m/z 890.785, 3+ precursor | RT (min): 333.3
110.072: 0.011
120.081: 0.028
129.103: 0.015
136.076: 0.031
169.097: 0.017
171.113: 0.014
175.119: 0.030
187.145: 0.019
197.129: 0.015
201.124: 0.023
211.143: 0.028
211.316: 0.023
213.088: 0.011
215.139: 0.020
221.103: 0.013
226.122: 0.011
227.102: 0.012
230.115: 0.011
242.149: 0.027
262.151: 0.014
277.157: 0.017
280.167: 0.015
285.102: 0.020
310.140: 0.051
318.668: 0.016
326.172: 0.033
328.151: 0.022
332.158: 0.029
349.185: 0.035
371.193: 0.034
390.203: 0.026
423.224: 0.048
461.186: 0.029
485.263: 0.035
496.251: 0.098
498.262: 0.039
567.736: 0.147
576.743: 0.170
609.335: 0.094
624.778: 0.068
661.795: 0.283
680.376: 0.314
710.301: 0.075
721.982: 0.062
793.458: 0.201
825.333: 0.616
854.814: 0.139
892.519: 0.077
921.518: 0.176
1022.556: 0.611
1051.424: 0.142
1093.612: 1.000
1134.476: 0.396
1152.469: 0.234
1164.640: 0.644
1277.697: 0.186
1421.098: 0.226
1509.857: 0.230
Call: M[Oxidation]HPWAADPETIGALAATQLAIFSSR
Est. probability: 99%
Mods: oxidation on M1 | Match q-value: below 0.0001 | Protein: ARM repeats containing protein (BN1205_073260, B9PKH1) | Location: 73-97 | Neutral mass: 2669.333 Da | Order not fixed by the main ion series: M1-H2, P3-A6, P8-E9, I11-G12, A13-L14
Fragment matches: 175.119 (y_1) | 262.151 (y_2) | 349.185 (y_3) | 496.251 (y_4) | 609.335 (y_5) | 680.376 (y_6) | 793.458 (y_7) | 921.518 (y_8) | 1022.556 (y_9) | 1093.612 (y_10) | 1164.640 (y_11) | 285.102 (b_2) | 710.301 (b_6) | 825.333 (b_7) | 1051.424 (b_9) | 1152.469 (b_10) | 576.743 (b_10^2+) | 661.795 (b_12^2+) | 332.158 (y_3-NH3) | 221.103 (b_2-CH4SO) | 1134.476 (b_10-H2O) | 567.736 (b_10-H2O^2+) | 171.113 (IG internal) | 187.145 (TI-CO internal) | 197.129 (TI-H2O internal) | 213.088 (DP internal) | 215.139 (TI internal) | 227.102 (PE internal) | 230.115 (TQ internal) | 242.149 (QL internal) | 310.140 (PET-H2O internal) | 328.151 (PET internal) | 110.072 (H immonium) | 120.081 (F immonium)

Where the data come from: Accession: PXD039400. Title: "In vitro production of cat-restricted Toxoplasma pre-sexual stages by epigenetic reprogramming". Organisms in this study: Homo sapiens and Toxoplasma gondii RH. Experimental condition: strain: RH AP2XII-1 mAID / AP2XI-2 mAID; material: infected human foreskin fibroblast cells; genotype: AP2XII-1 and AP2XI-2 conditional double knockdown (auxin-inducible degron); treatment: indole-3-acetic acid (AP2 depletion); time: 48 h; medium: DMEM with 10% fetal bovine serum. Proteins were cut into peptides with trypsin. Instrument of acquisition: Q Exactive HF.